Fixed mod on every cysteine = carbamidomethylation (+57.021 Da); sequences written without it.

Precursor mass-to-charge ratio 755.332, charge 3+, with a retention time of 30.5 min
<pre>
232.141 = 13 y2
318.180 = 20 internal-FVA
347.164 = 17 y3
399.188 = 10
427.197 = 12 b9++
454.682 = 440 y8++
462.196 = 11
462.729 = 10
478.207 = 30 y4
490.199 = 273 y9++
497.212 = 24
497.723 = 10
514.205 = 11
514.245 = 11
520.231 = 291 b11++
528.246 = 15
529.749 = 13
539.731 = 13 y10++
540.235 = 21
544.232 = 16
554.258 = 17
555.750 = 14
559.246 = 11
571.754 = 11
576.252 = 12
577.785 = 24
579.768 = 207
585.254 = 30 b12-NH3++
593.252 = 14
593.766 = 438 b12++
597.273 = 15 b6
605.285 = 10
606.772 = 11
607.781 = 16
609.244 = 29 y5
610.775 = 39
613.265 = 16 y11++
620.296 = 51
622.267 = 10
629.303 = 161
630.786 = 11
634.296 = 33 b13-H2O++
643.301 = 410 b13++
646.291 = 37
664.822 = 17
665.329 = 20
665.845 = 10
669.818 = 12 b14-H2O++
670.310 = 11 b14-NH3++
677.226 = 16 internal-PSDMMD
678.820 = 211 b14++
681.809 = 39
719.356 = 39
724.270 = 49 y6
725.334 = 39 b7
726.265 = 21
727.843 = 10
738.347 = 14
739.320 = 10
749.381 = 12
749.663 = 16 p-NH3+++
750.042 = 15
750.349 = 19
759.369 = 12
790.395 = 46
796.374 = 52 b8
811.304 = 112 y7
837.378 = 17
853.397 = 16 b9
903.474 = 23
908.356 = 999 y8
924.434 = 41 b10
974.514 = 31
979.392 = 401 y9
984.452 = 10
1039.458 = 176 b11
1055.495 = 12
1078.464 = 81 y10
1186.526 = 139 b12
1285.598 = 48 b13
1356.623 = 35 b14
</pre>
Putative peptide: MAVSHAQAGADFVAPSDMMDGR
Estimated confidence: 99%
PTMs: none
Elemental formula: C93H146N28O32S3
Calculated mass: 2262.9820 Da
Matched intensity: 79%
Source protein: Delta-aminolevulinic acid dehydratase (hemB, A0AAC9CZC7)
Observed mass: 2262.974 Da
Stretches of unproven order: M1-A6, G21-R22

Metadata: Sample origin: Flavobacterium sp. F52. The sample: material: whole cells; medium: minimal A medium with glucose. Cleavage enzyme: trypsin. Instrument of acquisition: Orbitrap Fusion.